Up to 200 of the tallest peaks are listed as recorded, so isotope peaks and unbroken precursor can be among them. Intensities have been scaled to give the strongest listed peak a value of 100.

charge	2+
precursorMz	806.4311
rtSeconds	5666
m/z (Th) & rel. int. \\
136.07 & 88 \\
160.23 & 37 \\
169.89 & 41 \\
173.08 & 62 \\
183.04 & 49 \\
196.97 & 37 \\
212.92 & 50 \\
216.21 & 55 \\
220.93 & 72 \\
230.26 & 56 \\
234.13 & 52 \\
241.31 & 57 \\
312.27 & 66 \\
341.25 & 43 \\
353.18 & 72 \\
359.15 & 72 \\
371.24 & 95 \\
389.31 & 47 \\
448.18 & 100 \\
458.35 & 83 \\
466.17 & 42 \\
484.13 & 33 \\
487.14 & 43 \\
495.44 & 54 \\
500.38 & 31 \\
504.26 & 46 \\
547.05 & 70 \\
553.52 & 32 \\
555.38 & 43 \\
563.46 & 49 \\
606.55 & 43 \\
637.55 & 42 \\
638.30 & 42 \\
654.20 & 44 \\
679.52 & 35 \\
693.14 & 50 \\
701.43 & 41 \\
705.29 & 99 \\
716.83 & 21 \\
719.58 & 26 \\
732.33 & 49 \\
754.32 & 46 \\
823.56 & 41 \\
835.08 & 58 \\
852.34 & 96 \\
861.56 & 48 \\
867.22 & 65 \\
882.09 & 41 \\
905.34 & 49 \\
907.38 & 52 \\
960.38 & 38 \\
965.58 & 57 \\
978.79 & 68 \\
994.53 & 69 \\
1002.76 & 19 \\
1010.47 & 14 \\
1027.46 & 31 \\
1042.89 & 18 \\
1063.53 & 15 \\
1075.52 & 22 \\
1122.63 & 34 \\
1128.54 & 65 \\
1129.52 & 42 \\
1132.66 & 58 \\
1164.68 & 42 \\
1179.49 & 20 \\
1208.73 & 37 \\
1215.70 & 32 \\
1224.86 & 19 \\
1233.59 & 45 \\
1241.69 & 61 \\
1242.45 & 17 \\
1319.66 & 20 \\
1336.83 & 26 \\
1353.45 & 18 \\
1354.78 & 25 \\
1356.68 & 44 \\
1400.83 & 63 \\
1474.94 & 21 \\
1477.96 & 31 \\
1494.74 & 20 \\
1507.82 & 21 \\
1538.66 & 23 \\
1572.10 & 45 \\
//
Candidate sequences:
#1 KELLYIFAADLC(cam)R | confident
Formula: C74H118N18O20S
Calculated mass: 1610.8490 Da
Share of listed intensity explained: 28%
Backbone bonds with an ion: 9 of 12
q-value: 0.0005
Source protein: Lysosome membrane protein 2a (scarb2a, Q8JGR8)
Organism: Danio rerio
Precursor neutral mass: 1610.848 Da
Peak identities:
* 448.18 = y3+
* 705.29 = y6+
* 852.34 = y7+
* 371.24 = b3+
* 136.07 = Imm-Y
* 353.18 = y6++ or b3-H2O+
* 1128.54 = y9+
* 1241.69 = y10+
* 965.58 = y8+
* 230.26 = a2+
* 907.38 = b7+
* 563.46 = y4+
* 1129.52 = y9+ isotope
* 1164.68 = b10+
* 484.13 = b4+
* 1336.83 = y11-H2O+
* 719.58 = b12++
* 1354.78 = y11+

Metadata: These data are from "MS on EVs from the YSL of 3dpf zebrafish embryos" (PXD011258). The sample under study is from Danio rerio. The protease here was trypsin. The peptide ions were fragmented by HCD; the mass spectrometer was LTQ Orbitrap. Expect fragment mass errors of up to 0.5 m/z.